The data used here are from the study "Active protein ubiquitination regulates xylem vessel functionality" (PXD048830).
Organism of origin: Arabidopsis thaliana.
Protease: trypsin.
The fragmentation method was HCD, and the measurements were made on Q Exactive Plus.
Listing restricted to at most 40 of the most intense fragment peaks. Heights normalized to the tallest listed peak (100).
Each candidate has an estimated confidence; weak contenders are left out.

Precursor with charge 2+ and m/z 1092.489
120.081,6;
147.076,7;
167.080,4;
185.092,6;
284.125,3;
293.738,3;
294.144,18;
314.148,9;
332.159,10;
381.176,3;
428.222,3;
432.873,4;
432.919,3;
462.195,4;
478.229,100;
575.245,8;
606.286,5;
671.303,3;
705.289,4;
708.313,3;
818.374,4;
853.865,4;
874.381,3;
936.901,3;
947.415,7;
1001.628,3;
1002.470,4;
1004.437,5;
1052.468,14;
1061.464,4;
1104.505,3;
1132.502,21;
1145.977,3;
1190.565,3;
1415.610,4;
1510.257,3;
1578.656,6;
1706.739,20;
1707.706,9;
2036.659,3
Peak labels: 147.076 [y1], 294.144 [y2], 381.176 [y3], 478.229 [y4], 606.286 [y5], 1052.468 [y9], 462.195 [b5], 705.289 [b8], 947.415 [b9], 1004.437 [b10], 1061.464 [b11], 1132.502 [b12], 1415.610 [b15], 708.313 [b15 2+], 1578.656 [b16], 1706.739 [b17], 853.865 [b17 2+], 936.901 [b19-H2O 2+], 1104.505 [a12], 167.080 [PS-H2O internal], 185.092 [PS internal], 284.125 [PAD internal], 314.148 [PSF-H2O internal], 332.159 [PSF internal], 428.222 [K(+114.04)GGA internal], 575.245 [PADYQ internal], 120.081 [Imm-F]
Potential peptides:
- AGGEFGGEK(+114.04)GGAPADYQPSFQ (prob. 99%)
PTMs: a diglycine remnant of ubiquitin on K9 | Chemical formula: C95H134N26O34 | Matched intensity: 86% | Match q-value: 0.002 | Observed mass: 2182.963 Da | Stretches of unproven order: A1-F5, G6-E8, P13-D15